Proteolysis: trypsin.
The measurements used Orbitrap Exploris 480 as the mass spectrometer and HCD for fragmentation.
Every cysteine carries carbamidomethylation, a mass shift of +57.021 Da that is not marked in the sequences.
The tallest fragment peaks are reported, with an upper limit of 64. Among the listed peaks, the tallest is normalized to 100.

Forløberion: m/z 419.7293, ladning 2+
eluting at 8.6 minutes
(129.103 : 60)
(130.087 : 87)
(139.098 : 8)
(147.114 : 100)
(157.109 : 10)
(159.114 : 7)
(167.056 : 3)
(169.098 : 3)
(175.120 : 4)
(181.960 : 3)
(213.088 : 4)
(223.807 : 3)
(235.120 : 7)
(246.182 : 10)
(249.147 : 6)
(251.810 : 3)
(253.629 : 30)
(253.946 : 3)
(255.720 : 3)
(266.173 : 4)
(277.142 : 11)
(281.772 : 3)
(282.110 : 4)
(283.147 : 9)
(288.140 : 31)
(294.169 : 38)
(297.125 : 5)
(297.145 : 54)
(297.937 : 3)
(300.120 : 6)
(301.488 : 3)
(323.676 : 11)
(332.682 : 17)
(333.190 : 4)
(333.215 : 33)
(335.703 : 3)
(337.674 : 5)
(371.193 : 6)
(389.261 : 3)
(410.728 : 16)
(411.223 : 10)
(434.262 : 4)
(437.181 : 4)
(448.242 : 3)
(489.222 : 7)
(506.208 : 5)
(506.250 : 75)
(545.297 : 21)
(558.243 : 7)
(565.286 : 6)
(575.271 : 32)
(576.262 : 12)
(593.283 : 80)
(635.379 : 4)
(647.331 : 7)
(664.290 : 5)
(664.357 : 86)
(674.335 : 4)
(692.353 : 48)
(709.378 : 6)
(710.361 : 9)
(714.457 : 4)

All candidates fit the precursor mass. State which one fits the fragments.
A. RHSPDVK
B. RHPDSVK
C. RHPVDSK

B = RHPDSVK.

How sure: very high
Annotation: y1 = 147.114; y1-17 = 130.087; a6 = 664.357; b5 = 593.283; b4 = 506.250; y1-18 = 129.103; b5^2 = 297.145; b6 = 692.353; b2 = 294.169; y3 = 333.215; b5-18 = 575.271; b5-18^2 = 288.140; b4^2 = 253.629; y5 = 545.297; precursor-18^2 = 410.728; b5-17 = 576.262; b2-17 = 277.142; y2 = 246.182; precursor-17^2 = 411.223; int. HP = 235.120; b4-17 = 489.222; int. PDS = 300.120; a5 = 565.286; b6-18^2 = 337.674; int. PDS-18 = 282.110; int. PD = 213.088; b6-18 = 674.335; int. HPDS = 437.181; a2 = 266.173; y4 = 448.242